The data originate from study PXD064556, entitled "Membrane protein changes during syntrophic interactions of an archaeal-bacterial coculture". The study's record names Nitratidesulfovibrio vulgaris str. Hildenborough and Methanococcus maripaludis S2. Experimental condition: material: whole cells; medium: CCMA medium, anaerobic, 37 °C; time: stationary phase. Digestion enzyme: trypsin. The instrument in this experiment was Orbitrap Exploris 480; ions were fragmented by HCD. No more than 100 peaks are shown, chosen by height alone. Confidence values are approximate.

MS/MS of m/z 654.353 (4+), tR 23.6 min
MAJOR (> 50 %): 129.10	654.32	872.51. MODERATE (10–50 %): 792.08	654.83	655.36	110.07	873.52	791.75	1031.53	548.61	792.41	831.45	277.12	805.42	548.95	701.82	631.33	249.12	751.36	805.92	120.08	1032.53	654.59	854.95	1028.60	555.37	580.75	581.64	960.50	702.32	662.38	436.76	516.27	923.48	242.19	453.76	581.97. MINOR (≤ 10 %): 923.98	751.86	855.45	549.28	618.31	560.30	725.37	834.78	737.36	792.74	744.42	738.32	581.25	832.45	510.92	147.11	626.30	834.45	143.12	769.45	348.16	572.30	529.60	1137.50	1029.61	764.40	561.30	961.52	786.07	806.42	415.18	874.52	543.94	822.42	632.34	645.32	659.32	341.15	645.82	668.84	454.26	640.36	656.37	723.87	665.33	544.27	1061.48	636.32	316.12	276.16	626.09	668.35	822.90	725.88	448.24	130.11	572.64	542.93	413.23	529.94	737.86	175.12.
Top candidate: LKGEEVIHVGGTDNHGVPITLTAEK
Confidence: secure, 99%
Calculated monoisotopic mass: 2613.3762 Da | Share of listed intensity explained: 52% | Bond coverage: 14 of 24 | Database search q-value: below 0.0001 | Protein: Methionine--tRNA ligase (metG, Q6M0E5) | Location: 37-61 | Taxon: Methanococcus maripaludis
Peaks accounted for:
110.07  Imm-H
129.10  y1-H2O
130.11  y1-H2O isotope
147.11  y1
242.19  b2
276.16  y2
316.12  GEE internal
415.18  GEEV internal
436.76  y8 2+
448.24  y4
453.76  b8 2+
454.26  b8 2+ isotope
529.60  b15 3+
529.94  b15 3+ isotope
548.61  b16 3+
548.95  b16 3+ isotope
549.28  b16 3+ 2nd isotope
581.64  b17 3+
581.97  b17 3+ isotope
640.36  y12 2+
662.38  y6
668.35  b13 2+
725.37  b14 2+
725.88  b14 2+ isotope
769.45  b7
791.75  y23 3+
792.08  y23 3+ isotope
792.41  y23 3+ 2nd isotope
792.74  y23 3+ 3rd isotope
805.42  y16 2+
805.92  y16 2+ isotope
806.42  y16 2+ 2nd isotope
822.42  b16 2+
834.45  y24 3+
834.78  y24 3+ isotope
854.95  y17 2+
855.45  y17 2+ isotope
872.51  y8
873.52  y8 isotope
874.52  y8 2nd isotope
923.48  y18 2+
923.98  y18 2+ isotope
1028.60  y10
1029.61  y10 isotope